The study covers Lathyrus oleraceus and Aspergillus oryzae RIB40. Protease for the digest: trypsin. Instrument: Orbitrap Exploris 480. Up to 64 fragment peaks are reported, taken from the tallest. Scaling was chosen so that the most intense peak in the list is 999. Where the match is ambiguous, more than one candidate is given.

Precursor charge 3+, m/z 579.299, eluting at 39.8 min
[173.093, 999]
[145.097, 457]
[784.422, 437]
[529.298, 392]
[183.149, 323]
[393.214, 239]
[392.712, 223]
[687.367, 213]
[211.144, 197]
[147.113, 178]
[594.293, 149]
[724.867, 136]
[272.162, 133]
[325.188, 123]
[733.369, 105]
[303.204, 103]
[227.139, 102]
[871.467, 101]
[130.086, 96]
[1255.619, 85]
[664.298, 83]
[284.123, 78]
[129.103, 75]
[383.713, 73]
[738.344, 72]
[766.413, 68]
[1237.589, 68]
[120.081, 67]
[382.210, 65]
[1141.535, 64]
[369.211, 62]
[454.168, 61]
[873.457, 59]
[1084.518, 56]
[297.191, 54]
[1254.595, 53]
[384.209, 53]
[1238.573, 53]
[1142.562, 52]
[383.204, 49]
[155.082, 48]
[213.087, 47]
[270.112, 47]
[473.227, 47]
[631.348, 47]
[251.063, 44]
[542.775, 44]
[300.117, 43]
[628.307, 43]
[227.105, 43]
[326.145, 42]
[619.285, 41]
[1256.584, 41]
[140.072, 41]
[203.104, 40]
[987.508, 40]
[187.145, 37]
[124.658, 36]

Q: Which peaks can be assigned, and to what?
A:
- y1+, 147.113
- y3+, 303.204
- y5+, 529.298
- y7+, 687.367
- y8+, 784.422
- y8++, 392.712
- y13+, 1254.595
- b2+, 173.093
- b3+, 272.162
- b4+, 369.211
- y1-H2O+, 129.103
- y1-NH3+, 130.086
- y8-H2O+, 766.413
- y8-H2O++, 383.713
- y13-NH3++, 619.285
- b2-H2O+, 155.082
- a2+, 145.097
- int PI-CO, 183.149
- int PI, 211.144
- int PD, 213.087
- int PE, 227.105
- int PEG, 284.123
- int PDS, 300.117
- int PIN, 325.188
- int PING, 382.210

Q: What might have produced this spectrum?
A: TAVPINGPDSPGTPEGVK (0.99)

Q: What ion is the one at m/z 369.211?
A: m/z 369.211 is due to b4+, that is, the first 4 residues (TAVP), charge 1+.